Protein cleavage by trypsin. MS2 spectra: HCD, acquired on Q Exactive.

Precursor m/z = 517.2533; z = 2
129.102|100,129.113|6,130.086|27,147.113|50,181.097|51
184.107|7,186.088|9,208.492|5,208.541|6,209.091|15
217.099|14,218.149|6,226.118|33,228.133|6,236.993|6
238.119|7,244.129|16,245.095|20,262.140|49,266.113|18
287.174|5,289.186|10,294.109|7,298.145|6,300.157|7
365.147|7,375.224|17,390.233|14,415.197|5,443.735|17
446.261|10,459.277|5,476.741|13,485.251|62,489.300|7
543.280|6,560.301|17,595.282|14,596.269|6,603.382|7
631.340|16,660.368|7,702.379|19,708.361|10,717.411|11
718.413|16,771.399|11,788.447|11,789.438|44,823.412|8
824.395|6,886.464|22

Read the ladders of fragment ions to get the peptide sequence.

The precursor, m/z 517.2533 with charge state 2+, has neutral mass 1032.492 Da.

y-ion series, C-terminus onward, starting at 19.018 (water plus a proton):
y1 147.113: +128.095 = K
y2 262.140: +115.027 = D
y3 375.224: +113.084 = L/I
y4 446.261: +71.037 = A
y5 560.301: +114.040 = N
y6 631.340: +71.039 = A
y7 702.379: +71.039 = A
y9 886.464: +184.085 = a gap consistent with P + S
Gap from the last y ion to MH+: 147.04 = M(+15.99)

Together the steps give M(ox)<gap 184.085>AANALDK, with each open stretch written as its mass. Leu and Ile weigh the same, so both are written L.

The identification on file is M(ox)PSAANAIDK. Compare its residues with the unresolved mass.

- PS: calculated 184.085, observed 184.085
The peptide's calculated mass is 1032.491 Da.

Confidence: very high, 99%
Matched peaks: y1-H2O at 129.102 | y1-NH3 at 130.086 | y1 at 147.113 | b2-CH4SO at 181.097 | a2 at 217.099 | y2-H2O at 244.129 | b2 at 245.095 | y2 at 262.140 | int AID at 300.157 | y3 at 375.224 | y9²⁺ at 443.735 | y4 at 446.261 | parent-CH4SO²⁺ at 485.251 | y5-NH3 at 543.280 | y5 at 560.301 | b7-CH4SO at 595.282 | y6 at 631.340 | y7 at 702.379 | y8-H2O at 771.399 | y9 at 886.464